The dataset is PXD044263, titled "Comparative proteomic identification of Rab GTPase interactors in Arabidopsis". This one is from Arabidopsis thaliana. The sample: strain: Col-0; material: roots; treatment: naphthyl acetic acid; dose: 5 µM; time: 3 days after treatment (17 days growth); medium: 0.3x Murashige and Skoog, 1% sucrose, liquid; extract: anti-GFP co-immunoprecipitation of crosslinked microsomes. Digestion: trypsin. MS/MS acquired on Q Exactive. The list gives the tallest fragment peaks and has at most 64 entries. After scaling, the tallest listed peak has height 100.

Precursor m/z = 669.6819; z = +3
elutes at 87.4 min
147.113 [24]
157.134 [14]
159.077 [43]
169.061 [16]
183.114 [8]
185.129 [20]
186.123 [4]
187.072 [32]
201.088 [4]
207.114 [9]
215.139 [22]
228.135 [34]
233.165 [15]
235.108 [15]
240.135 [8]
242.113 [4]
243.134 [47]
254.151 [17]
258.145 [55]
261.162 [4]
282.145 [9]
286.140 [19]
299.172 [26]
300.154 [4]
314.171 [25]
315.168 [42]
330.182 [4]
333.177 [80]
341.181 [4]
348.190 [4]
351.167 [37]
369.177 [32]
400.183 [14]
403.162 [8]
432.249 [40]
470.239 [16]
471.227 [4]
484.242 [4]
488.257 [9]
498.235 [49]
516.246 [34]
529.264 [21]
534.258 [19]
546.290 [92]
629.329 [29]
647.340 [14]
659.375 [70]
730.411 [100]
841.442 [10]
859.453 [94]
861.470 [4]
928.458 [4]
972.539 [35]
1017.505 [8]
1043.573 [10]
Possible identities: {"EGLSFIETSALEALNVE[Carbamidomethyl]K": "good"}
Molecular formula: C88H143N21O32; Precursor mass error: +1.5 ppm; Intensity explained: 87%; Bond coverage: 13 of 17; Residues whose order the peaks leave open: E1-G2, S4-F5, E7-S9
What each peak is: 147.113: y1; 157.134: internal-AL-CO; 159.077: a2; 169.061: b2-H2O; 185.129: internal-AL; 187.072: b2; 201.088: internal-EA; 207.114: internal-SF-CO; 215.139: internal-IE-CO; 228.135: internal-LN; 233.165: internal-FI-CO; 235.108: internal-SF; 240.135: internal-GLS-H2O; 243.134: internal-IE; 258.145: internal-GLS; 261.162: internal-FI; 282.145: b3-H2O; 286.140: internal-VE[Carbamidomethyl]; 299.172: internal-ALN; 300.154: b3; 314.171: internal-ALE; 315.168: y2-H2O; 330.182: internal-LSF-H2O; 333.177: y2; 348.190: internal-LSF; 369.177: b4-H2O; 400.183: internal-NVE[Carbamidomethyl]; 432.249: y3; 516.246: b5-H2O; 529.264: y4-NH3; 534.258: b5; 546.290: y4; 629.329: b6-H2O; 647.340: b6; 659.375: y5; 730.411: y6; 841.442: y7-H2O; 859.453: y7; 972.539: y8; 1043.573: y9